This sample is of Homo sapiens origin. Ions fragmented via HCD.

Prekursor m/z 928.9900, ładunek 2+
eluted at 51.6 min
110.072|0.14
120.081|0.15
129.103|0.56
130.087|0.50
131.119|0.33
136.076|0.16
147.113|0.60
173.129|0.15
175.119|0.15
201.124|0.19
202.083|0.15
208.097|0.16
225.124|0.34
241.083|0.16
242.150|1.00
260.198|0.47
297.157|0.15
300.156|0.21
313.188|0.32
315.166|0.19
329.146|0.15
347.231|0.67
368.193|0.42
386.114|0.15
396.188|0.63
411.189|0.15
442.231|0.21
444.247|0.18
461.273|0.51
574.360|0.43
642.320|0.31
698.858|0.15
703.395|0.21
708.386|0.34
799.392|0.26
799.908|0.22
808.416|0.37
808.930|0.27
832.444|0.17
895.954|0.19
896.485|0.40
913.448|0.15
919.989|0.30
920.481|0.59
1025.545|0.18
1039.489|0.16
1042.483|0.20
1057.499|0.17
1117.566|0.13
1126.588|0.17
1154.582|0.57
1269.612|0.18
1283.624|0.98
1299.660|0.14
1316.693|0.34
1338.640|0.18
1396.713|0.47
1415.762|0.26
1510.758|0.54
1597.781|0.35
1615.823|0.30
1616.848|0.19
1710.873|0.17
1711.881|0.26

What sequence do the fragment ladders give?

A neutral mass of 1855.965 Da follows from the precursor at m/z 928.9900 with charge 2+.

Start at 19.018 (water plus a proton) and follow the y series from the C-terminus:
y1 147.113: +128.095 = K
y2 260.198: +113.085 = L/I
y3 347.231: +87.033 = S
y4 461.273: +114.042 = N
y5 574.360: +113.087 = L/I
y6 703.395: +129.035 = E
y7 832.444: +129.049 = E
y? 1316.693: +484.249 = a gap, not read here
y? 1415.762: +99.069 = V
y? 1615.823: +200.061 = perhaps A + E (order unknown)
From the last y ion to the whole peptide (MH+): 241.15 = perhaps L/I + Q (order unknown)

b-ion ladder, read starting at the N-terminus, from a single proton (1.007):
b2 242.150: +241.143 = perhaps L/I + Q (order unknown)
b3 313.188: +71.038 = A
b4 442.231: +129.043 = E
b? 896.485: +454.254 = a gap, not read here
b? 1025.545: +129.060 = E
b? 1154.582: +129.037 = E
b? 1283.624: +129.042 = E
b? 1396.713: +113.089 = L/I
b? 1510.758: +114.045 = N
b? 1597.781: +87.023 = S
b? 1710.873: +113.092 = L/I
From the last b ion up to MH+ less water: 128.09 = K

Joining the ladders at b 896.485 and y 1316.693: 355.20 = a gap, not read here

Combined: [241.143 Da]AEV[355.20 Da]EEELNSLK. These steps give only the mass of each gap. Leu and Ile weigh the same, so both are written L.

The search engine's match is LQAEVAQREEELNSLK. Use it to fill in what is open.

LQ weighs 241.143, for the gap of 241.143.
AQR weighs 355.197, for the gap of 355.20.
The peptide's calculated mass is 1855.964 Da.

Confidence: 99%
Fragment assignments: {"147.11": "y1", "260.20": "y2", "347.23": "y3", "461.27": "y4", "574.36": "y5", "703.40": "y6", "832.44": "y7", "1316.69": "y11", "1415.76": "y12", "708.39": "y12^2+", "1615.82": "y14", "808.42": "y14^2+", "242.15": "b2", "313.19": "b3", "442.23": "b4", "896.49": "b8", "1025.55": "b9", "1154.58": "b10", "1283.62": "b11", "642.32": "b11^2+", "1396.71": "b12", "698.86": "b12^2+", "1510.76": "b13", "1597.78": "b14", "799.39": "b14^2+", "1710.87": "b15", "129.10": "y1-H2O", "130.09": "y1-NH3", "444.25": "y4-NH3", "1299.66": "y11-NH3", "799.91": "y14-NH3^2+", "225.12": "b2-NH3", "1126.59": "a10", "919.99": "p-H2O^2+", "920.48": "p-NH3^2+", "173.13": "int. SL-CO", "201.12": "int. SL", "202.08": "int. NS", "297.16": "int. LNS-H2O", "300.16": "int. AEV", "315.17": "int. LNS", "329.15": "int. QAE", "1711.88": "b15 iso1"}